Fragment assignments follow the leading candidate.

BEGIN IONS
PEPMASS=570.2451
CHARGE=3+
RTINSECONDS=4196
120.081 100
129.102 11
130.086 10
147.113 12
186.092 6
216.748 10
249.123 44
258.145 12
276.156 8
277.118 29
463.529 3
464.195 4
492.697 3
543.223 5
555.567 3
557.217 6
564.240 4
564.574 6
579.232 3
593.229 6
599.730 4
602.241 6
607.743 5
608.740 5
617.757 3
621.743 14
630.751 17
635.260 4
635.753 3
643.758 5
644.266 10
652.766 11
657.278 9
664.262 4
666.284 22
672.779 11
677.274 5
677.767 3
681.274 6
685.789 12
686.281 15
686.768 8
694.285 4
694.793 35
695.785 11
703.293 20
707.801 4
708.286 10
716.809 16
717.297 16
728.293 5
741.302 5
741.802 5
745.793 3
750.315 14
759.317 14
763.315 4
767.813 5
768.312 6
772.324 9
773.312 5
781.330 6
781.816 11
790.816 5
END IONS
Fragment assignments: immonium F at 120.081, y1-H2O at 129.102, y1-NH3 at 130.086, y1 at 147.113, a2 at 249.123, y2-H2O at 258.145, y2 at 276.156, b2 at 277.118, parent-H2O³⁺ at 564.240, parent-NH3³⁺ at 564.574, y10²⁺ at 617.757, y11-H2O²⁺ at 657.278, y11²⁺ at 666.284, y12-H2O²⁺ at 707.801, y12²⁺ at 716.809, y13-H2O²⁺ at 772.324, y13²⁺ at 781.330
Match: FETPGIMQFTNEEK and a calcium ion in place of two protons (+37.947 Da), position not fixed by the fragments (possible, 40%)
Observed mass: 1707.713 Da

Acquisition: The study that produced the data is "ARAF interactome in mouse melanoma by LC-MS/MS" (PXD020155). The biological material was derived from Mus musculus. The sample: strain: NRAS-mutated mouse melanoma cells; material: cultured melanoma cells; medium: HAM F-12 with 10% fetal bovine serum; extract: anti-ARAF immunoprecipitation, on-bead tryptic digest. Cleavage enzyme: trypsin. The instrument was Q Exactive HF-X, and the fragmentation method was HCD.